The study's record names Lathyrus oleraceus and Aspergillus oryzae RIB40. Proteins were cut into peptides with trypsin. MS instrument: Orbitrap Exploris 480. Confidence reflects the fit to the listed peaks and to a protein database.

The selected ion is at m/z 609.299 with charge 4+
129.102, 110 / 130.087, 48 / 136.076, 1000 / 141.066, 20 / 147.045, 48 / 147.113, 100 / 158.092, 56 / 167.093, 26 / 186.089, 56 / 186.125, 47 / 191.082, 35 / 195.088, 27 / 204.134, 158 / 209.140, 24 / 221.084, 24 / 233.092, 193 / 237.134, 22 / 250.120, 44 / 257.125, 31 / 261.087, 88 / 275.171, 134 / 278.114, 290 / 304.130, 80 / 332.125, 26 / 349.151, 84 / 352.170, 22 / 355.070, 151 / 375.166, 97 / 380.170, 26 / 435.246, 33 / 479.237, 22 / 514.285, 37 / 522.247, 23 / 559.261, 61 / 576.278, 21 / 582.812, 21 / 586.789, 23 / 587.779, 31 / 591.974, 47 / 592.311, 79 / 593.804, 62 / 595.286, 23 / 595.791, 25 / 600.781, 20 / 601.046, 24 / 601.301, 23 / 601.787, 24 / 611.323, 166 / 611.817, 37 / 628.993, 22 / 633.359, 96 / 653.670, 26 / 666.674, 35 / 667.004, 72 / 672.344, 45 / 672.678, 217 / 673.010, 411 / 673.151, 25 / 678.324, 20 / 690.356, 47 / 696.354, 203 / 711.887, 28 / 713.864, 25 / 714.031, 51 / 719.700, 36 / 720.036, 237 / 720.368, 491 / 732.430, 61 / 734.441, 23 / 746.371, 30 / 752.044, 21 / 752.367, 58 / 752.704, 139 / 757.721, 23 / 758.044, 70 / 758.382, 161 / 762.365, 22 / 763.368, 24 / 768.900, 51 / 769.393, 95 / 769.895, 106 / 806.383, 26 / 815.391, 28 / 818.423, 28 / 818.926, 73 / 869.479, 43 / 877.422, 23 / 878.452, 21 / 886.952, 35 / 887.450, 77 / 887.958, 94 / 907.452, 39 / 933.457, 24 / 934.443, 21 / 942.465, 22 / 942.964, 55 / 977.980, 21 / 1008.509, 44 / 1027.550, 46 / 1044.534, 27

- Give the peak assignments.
  147.113	y1 +K
204.134	y2 +G
275.171	y3 +A
633.359	y7
732.430	y8 +V
869.479	y9 +H
435.246	y9^2+
1027.550	y11 +GT
514.285	y11^2+
582.812	y12^2+ +H
611.323	y13^2+ +G
768.900	y16^2+ +DSI
818.423	y17^2+ +V
886.952	y18^2+ +H
672.344	y21^3+ +GGQ
719.700	y23^3+ +AA
757.721	y24^3+ +N
278.114	b2 +YN
349.151	b3 +A
763.368	b24^3+
129.102	y1-H2O
130.087	y1-NH3
186.125	y2-H2O
878.452	y18-NH3^2+
942.465	y19-NH3^2+
261.087	b2-NH3
332.125	b3-NH3
250.120	a2
186.089	internal AGG
257.125	internal NAA
380.170	internal GGQH
136.076	Y immonium

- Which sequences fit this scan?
  #1 YNAAGGQHVDSIGHGTHVSGTIAGK (confidence 99%)

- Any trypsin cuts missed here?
  It has none.

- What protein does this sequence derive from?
  Alkaline protease 1 (alp1, P12547, Aspergillus oryzae), residues 180 to 204.

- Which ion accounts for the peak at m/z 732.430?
  The peak at m/z 732.430 is assigned to y8, which represents the last 8 residues (VSGTIAGK), charge 1+.

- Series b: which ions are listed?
  b2, b3 and b24.